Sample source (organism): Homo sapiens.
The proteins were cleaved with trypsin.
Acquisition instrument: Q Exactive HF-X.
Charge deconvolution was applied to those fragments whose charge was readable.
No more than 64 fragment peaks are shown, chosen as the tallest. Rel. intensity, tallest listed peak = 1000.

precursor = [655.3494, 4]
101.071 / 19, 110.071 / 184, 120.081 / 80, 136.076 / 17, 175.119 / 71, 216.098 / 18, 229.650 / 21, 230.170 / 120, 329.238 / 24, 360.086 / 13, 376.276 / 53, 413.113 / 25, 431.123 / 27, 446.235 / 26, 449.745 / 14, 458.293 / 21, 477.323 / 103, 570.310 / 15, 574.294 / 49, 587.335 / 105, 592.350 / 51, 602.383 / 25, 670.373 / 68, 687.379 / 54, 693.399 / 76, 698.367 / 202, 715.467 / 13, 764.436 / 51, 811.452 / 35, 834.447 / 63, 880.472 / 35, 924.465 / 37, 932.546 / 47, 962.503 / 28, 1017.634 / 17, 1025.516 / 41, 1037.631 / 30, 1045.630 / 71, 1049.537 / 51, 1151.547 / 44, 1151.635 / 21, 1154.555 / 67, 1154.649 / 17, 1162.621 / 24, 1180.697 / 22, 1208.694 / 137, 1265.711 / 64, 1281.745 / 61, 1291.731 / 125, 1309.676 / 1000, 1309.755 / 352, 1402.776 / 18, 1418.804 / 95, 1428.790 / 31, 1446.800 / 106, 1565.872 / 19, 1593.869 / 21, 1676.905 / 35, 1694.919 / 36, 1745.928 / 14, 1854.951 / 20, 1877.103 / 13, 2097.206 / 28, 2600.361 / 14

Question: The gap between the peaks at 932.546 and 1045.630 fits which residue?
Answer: It works out to 113.084, which fits leucine or isoleucine (L/I) (residue mass 113.084).

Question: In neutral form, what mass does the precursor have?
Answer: Evaluating 4 × (m/z − 1.00728) gives 2617.368 Da.

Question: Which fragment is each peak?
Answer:
y1: 376.276
y2: 477.323
y3: 592.350
y4: 693.399
y5: 764.436
y6: 924.465
y7: 1025.516
b4: 932.546
b5: 1045.630
b6: 1208.694
b8: 1446.800
b9: 1593.869
b10: 1694.919
b11: 1854.951
b7-H2O: 1291.731
b8-H2O: 1428.790
b10-H2O: 1676.905
a5: 1017.634
a6: 1180.697
a8: 1418.804
a9: 1565.872
H immonium: 110.071
F immonium: 120.081
Y immonium: 136.076
intact tag: 230.170

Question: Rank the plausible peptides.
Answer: {"[+229.1629]-DTK[+229.1629]EIYTHFTC[+57.0215]ATDTK[+229.1629]": 0.99}

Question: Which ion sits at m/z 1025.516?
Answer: What appears at m/z 1025.516 is y7, namely the last 7 residues (TCATDTK), charge 1+.